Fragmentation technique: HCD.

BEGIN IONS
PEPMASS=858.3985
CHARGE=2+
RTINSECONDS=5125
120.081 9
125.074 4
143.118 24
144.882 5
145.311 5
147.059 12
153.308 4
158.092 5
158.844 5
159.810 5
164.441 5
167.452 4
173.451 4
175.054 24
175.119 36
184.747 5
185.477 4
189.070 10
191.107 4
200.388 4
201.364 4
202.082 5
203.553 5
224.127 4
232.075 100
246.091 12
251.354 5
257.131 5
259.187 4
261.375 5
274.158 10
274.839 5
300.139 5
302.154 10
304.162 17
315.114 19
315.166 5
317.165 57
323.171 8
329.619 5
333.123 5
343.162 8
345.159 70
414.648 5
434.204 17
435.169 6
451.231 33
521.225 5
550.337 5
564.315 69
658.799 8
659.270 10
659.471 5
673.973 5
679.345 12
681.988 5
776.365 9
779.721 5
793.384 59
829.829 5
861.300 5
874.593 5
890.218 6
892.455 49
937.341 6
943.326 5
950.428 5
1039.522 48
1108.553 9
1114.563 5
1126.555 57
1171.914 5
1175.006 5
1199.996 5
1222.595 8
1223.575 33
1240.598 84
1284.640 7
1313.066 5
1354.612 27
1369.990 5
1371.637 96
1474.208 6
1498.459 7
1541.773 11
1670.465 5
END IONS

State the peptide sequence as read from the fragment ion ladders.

For the precursor at m/z 858.3985 in charge state 2+, the neutral mass is 1714.782 Da.

Reading the y ions from the C-terminus, with water plus a proton (19.018) as the start:
y1 175.119: +156.101 = R
y2 304.162: +129.043 = E
y3 451.231: +147.069 = F
y4 564.315: +113.084 = L/I
y5 679.345: +115.030 = D
y6 793.384: +114.039 = N
y7 892.455: +99.071 = V
y8 1039.522: +147.067 = F
y9 1126.555: +87.033 = S
y10 1240.598: +114.043 = N
y11 1371.637: +131.039 = M
Remainder from the last y ion to MH+: 344.15 = a stretch that the mass alone does not identify

Stepping through the b ions from the N-terminus, beginning from a proton (1.007):
b(n) 175.054: +174.047 = a mass that would fit S + S
b(n) 232.075: +57.021 = G
b(n) 345.159: +113.084 = L/I

Reading, N- to C-terminus: [gap 174.047]GLMNSFVNDLFER (unresolved stretches are given as masses). Each L may be isoleucine.

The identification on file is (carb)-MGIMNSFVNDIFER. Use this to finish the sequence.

(carb)-M weighs 174.046, for the gap of 174.047.
Peptide mass: 1714.781 Da (calculated).

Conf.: 0.99
Ion assignments: 120.08 = F immonium | 147.06 = a1 | 158.09 = y1-NH3 | 175.05 = b1 | 175.12 = y1 | 202.08 = int(NS) | 232.08 = b2 | 246.09 = int(MN) | 302.15 = int(GIM) | 304.16 = y2 | 315.11 = int(MNS-H2O) | 317.17 = a3 | 333.12 = int(MNS) | 343.16 = int(NDI) | 345.16 = b3 | 434.20 = y3-NH3 | 451.23 = y3 | 564.32 = y4 | 659.27 = b6-H2O | 679.35 = y5 | 776.37 = y6-NH3 | 793.38 = y6 | 892.46 = y7 | 1039.52 = y8 | 1108.55 = y9-H2O | 1126.56 = y9 | 1222.60 = y10-H2O | 1223.58 = y10-NH3 | 1240.60 = y10 | 1354.61 = y11-NH3 | 1371.64 = y11